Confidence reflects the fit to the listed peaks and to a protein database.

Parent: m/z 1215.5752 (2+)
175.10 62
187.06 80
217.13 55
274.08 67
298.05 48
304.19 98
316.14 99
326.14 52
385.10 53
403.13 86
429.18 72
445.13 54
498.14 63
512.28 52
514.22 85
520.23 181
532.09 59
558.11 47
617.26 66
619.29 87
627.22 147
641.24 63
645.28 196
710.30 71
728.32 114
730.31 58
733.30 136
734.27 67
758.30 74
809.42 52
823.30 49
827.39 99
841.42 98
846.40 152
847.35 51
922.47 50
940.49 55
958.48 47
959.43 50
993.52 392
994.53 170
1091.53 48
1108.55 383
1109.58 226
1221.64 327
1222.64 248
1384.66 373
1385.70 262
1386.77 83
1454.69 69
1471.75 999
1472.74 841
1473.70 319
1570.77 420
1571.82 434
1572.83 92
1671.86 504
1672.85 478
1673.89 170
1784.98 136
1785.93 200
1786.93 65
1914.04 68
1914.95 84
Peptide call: ISEGEELTVSYIDFLNVSEER with an M+1 precursor, probability 0.45
Measured neutral mass: 2429.136 Da (M+1 peak)
Fragment annotation:
| m/z | ion |
|---|---|
| 175.10 | y1+ |
| 304.19 | y2+ |
| 498.14 | b5-H2O+ |
| 520.23 | y4+ |
| 617.26 | a6+ |
| 619.29 | y5+ |
| 627.22 | b6-H2O+ |
| 645.28 | b6+ |
| 730.31 | a7+ |
| 733.30 | y6+ |
| 734.27 | y6+ iso1 |
| 758.30 | b7+ |
| 827.39 | y14-H2O++ |
| 841.42 | b8-H2O+ |
| 846.40 | y7+ |
| 847.35 | y7+ iso1 |
| 940.49 | b9-H2O+ |
| 958.48 | b9+ |
| 993.52 | y8+ |
| 994.53 | y8+ iso1 |
| 1091.53 | y9-NH3+ |
| 1108.55 | y9+ |
| 1109.58 | y9+ iso1 |
| 1221.64 | y10+ |
| 1222.64 | y10+ iso1 |
| 1384.66 | y11+ |
| 1385.70 | y11+ iso1 |
| 1454.69 | y12-NH3+ |
| 1471.75 | y12+ |
| 1472.74 | y12+ iso1 |
| 1570.77 | y13+ |
| 1571.82 | y13+ iso1 |
| 1671.86 | y14+ |
| 1672.85 | y14+ iso1 |
| 1784.98 | y15+ |
| 1914.04 | y16+ |
| 1914.95 | y16+ iso1 |

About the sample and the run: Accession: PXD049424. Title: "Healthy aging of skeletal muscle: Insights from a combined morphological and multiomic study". Sample source (organism): Homo sapiens. The sample: material: skeletal muscle biopsy; clinical group: healthy (no neuromuscular disorder); extract: whole tissue protein lysate, tryptic digest. Digest: trypsin. Acquisition details: instrument Orbitrap Fusion Lumos, fragmentation HCD. Fragment tolerance: 0.5 m/z.